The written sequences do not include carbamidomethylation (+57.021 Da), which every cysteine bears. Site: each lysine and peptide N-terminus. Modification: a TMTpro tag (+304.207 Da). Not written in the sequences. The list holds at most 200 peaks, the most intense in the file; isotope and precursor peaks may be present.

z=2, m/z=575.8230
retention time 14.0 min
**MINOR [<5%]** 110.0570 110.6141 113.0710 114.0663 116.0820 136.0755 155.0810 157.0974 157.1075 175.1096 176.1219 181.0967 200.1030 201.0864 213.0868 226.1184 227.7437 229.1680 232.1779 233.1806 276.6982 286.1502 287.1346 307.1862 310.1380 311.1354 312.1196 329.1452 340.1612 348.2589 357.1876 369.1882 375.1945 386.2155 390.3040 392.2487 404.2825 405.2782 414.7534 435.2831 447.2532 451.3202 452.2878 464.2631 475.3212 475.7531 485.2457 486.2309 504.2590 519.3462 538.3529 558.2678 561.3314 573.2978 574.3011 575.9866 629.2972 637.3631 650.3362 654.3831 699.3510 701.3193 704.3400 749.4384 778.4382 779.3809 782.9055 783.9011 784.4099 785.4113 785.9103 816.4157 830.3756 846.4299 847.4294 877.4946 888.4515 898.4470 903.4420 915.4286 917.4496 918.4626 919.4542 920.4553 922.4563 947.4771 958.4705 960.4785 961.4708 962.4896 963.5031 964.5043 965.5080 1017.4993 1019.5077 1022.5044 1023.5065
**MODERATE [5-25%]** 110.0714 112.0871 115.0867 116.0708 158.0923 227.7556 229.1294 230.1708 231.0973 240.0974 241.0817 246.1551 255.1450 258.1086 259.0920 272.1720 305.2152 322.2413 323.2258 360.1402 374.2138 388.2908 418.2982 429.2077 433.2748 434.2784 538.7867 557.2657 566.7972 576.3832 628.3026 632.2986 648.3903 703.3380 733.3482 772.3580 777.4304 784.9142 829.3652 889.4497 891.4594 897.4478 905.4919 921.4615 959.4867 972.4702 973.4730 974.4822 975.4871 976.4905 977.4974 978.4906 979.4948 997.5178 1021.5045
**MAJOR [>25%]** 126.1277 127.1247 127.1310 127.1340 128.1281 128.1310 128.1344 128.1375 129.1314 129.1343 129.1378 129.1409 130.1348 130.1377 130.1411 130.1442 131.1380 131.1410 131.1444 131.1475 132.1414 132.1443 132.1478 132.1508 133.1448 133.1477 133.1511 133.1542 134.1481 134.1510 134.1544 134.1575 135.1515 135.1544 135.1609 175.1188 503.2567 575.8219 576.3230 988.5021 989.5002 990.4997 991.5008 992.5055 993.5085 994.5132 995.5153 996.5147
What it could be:
1. LTEEQAR (0.80)
2. ITEEQAR (0.20)
Leucine and isoleucine cannot be told apart here.
Fragment annotation (first sequence):
ion	m/z
prec²⁺	575.82
reporter ion	134.15
y1	175.12
reporter ion	133.14
reporter ion	130.14
reporter ion	132.14
reporter ion	132.15
reporter ion	129.14
reporter ion	128.13
reporter ion	130.13
reporter ion	127.13
reporter ion	128.13
reporter ion	133.15
reporter ion	127.12
reporter ion	134.15
reporter ion	126.13
reporter ion	131.14
reporter ion	135.15
reporter ion	129.13
reporter ion	130.14
reporter ion	131.14
reporter ion	129.13
reporter ion	129.14
reporter ion	132.14
reporter ion	131.15
reporter ion	130.14
reporter ion	133.15
reporter ion	134.15
reporter ion	128.13
reporter ion	127.13
reporter ion	128.14
reporter ion	131.14
reporter ion	132.15
reporter ion	135.15
reporter ion	135.16
reporter ion	133.15
prec²⁺ isotope	576.32
reporter ion	134.16
y4	503.26
y1-NH3	158.09
cleaved tag	305.22
b1	418.30
y3	374.21
b4	777.43
b3	648.39
immonium R-NH3	112.09
b5	905.49
y2-NH3	229.13
y5	632.30
internal TEE	360.14
y2	246.16
y6	733.35
y4 isotope	504.26
internal EQA-H2O	311.14
a4	749.44
b2	519.35
y4-NH3	486.23
a1	390.30
a5	877.49
y1 isotope	176.12
y1-H2O	157.11
internal EQA	329.15
y3-NH3	357.19
b4 isotope	778.44
y4-H2O	485.25

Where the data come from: The origin of the sample is Homo sapiens. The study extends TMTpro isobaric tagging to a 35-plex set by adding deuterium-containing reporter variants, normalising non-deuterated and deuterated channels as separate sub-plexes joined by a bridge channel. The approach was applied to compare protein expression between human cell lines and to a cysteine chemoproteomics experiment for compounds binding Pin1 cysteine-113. The sample: material: cells. Cleaved with trypsin. MS/MS fragmentation: HCD.